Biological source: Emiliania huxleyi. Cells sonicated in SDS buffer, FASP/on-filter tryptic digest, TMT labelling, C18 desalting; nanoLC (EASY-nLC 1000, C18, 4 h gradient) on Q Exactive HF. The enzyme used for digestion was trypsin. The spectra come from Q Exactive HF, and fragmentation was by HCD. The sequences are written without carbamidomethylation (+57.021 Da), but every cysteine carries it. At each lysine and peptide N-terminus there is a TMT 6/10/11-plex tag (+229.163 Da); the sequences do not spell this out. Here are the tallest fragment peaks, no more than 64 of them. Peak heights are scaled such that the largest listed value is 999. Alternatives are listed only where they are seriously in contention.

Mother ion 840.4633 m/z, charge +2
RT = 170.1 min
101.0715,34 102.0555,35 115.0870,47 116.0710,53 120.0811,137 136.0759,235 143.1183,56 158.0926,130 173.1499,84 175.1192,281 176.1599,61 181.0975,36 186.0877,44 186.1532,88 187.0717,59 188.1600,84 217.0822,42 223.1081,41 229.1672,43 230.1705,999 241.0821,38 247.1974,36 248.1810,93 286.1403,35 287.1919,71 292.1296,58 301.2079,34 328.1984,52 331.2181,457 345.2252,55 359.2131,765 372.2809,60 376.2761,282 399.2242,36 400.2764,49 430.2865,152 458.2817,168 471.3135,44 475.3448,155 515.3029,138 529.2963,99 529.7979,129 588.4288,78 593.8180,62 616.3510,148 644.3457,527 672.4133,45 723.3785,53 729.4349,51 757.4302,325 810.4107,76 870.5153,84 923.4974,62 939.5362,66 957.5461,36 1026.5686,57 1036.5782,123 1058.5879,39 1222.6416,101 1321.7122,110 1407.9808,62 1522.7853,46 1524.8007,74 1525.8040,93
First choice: EVGELISSYQGLR (prob. 0.99)
Formula: C71[13C]4H123N18[15N]O24; Error: +1.6 ppm; Stretches of unproven order: S8-Q10, G11-L12
Fragment annotation: [(101.0715, "immonium Q"), (102.0555, "immonium E"), (136.0759, "immonium Y"), (158.0926, "y1-NH3"), (175.1192, "y1"), (186.0877, "internal QG"), (187.0717, "internal GE"), (230.1705, "cleaved tag"), (286.1403, "internal VGE"), (292.1296, "internal YQ"), (328.1984, "y3-NH3"), (331.2181, "a1"), (345.2252, "y3"), (359.2131, "b1"), (399.2242, "internal VGEL"), (430.2865, "a2"), (458.2817, "b2"), (515.3029, "b3"), (616.3510, "a4"), (644.3457, "b4"), (723.3785, "y6"), (729.4349, "a5"), (757.4302, "b5"), (810.4107, "y7"), (870.5153, "b6"), (923.4974, "y8"), (939.5362, "b7-H2O"), (957.5461, "b7"), (1026.5686, "b8-H2O"), (1036.5782, "y9"), (1222.6416, "y11"), (1321.7122, "y12")]